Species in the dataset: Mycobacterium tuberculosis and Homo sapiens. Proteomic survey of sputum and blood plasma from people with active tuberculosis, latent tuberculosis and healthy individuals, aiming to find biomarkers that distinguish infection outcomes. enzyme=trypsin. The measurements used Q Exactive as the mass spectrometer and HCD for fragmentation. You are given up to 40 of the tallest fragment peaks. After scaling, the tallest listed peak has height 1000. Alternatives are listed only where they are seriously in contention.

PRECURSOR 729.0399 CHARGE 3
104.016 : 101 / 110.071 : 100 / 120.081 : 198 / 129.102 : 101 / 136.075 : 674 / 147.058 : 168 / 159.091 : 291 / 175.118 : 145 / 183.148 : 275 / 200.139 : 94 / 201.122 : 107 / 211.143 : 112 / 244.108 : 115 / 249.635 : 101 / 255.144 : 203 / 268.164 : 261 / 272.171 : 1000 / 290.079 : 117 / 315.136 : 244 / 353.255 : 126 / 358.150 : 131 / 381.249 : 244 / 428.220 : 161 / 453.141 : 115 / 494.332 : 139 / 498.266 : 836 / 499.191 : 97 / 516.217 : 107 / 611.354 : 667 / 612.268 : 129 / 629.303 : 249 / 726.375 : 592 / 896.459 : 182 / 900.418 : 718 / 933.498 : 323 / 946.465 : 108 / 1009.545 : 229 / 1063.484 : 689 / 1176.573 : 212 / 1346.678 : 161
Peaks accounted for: 136.075 immonium Y, 159.091 immonium W, 175.118 y1, 183.148 internal IP-CO, 211.143 internal IP, 244.108 internal GW, 249.635 y4++, 255.144 y2-NH3, 268.164 internal PIG, 272.171 y2, 290.079 internal C[Propionamide]D, 358.150 internal GWN, 381.249 internal IPIG, 453.141 internal YC[Propionamide]D, 494.332 internal PIGLL, 498.266 y4, 499.191 b5-NH3, 516.217 b5, 611.354 y5, 612.268 b6-NH3, 629.303 b6, 726.375 y6, 896.459 b9, 900.418 y7, 1009.545 b10, 1063.484 y8, 1176.573 y9, 1346.678 y11
Plausible peptides: {"SAGWNIPIGLLYC[Propionamide]DLPEPR": "high"}
Modifications: propionamide on C13
Monoisotopic mass: 2184.1038 Da
Share of listed intensity explained: 83%
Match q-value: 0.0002
Species: Homo sapiens
Precursor neutral mass: 2184.098 Da
Residues the ladder does not order: S1-N5, P7-I8, P16-E17